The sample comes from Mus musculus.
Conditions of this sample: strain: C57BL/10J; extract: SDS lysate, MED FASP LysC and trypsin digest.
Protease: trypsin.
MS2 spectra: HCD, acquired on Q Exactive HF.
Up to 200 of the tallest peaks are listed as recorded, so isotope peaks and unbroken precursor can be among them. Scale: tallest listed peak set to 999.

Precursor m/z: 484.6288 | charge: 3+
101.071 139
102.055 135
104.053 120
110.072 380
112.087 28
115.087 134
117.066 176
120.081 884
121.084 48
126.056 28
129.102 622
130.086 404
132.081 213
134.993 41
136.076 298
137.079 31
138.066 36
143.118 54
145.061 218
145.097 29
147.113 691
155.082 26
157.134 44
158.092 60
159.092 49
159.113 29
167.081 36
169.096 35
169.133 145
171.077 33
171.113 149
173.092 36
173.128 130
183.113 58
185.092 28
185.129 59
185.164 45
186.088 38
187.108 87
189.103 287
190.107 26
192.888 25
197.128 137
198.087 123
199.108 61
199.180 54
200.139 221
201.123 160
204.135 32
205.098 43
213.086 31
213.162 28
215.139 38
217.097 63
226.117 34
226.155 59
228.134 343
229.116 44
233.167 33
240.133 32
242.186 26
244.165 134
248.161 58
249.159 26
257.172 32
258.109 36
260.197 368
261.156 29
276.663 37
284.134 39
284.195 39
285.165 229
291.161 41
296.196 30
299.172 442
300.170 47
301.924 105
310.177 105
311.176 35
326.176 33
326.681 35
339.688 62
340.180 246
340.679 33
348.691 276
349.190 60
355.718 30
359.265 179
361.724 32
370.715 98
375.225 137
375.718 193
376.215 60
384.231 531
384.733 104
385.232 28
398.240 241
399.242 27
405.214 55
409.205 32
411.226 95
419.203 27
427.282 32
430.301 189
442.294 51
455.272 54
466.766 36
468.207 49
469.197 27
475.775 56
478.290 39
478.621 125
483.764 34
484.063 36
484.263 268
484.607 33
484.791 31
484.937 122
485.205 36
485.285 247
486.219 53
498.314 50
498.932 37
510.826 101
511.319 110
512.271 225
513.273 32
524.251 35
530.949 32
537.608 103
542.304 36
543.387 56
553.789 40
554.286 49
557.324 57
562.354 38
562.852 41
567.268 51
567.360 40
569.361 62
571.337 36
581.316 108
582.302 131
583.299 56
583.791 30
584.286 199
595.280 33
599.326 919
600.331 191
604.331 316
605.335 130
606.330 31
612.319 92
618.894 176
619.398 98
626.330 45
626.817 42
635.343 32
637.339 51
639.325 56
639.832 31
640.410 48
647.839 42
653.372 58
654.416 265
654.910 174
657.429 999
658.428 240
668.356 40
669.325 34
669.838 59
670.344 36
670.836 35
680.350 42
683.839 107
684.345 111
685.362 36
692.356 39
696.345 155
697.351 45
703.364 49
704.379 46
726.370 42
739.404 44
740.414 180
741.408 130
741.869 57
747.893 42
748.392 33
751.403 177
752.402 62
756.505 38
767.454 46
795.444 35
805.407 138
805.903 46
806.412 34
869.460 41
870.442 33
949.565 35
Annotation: 112.087 immonium R-NH3, 117.066 a2, 129.102 y1-H2O, 130.086 y1-NH3, 145.061 b2, 147.113 y1, 198.087 b3-H2O, 242.186 y2-H2O, 260.197 y2, 284.195 internal LAV, 291.161 b6-H2O++, 299.172 internal NLA, 300.170 b6++, 339.688 b7-H2O++, 340.180 b7-NH3++, 340.679 b7-NH3++ 13C, 348.691 b7++, 349.190 b7++ 13C, 359.265 y3, 398.240 internal VNLA, 399.242 internal VNLA 13C, 427.282 y8++, 430.301 y4, 455.272 internal ALRN, 478.621 precursor-H2O+++, 543.387 y5, 562.354 y10++, 562.852 y10++ 13C, 581.316 b6-H2O, 582.302 b6-NH3, 599.326 b6, 600.331 b6 13C, 618.894 y11++, 619.398 y11++ 13C, 654.416 y12++, 657.429 y6, 658.428 y6 13C, 756.505 y7, 767.454 a8, 795.444 b8
Plausible peptides:
  GSALRNPVNLAVLK, confident
Molecular formula: C64H114N20O18 | Theoretical neutral mass: 1450.8620 Da | Precursor mass error: +1.8 ppm | Intensity explained: 38% | Bond coverage: 11 of 13 | Source protein: Glutamate receptor (Gria1, Q7TNB5) | Taxon: Mus musculus | Measured neutral mass: 1450.865 Da | Residues the ladder does not order: G1-S2, R5-N6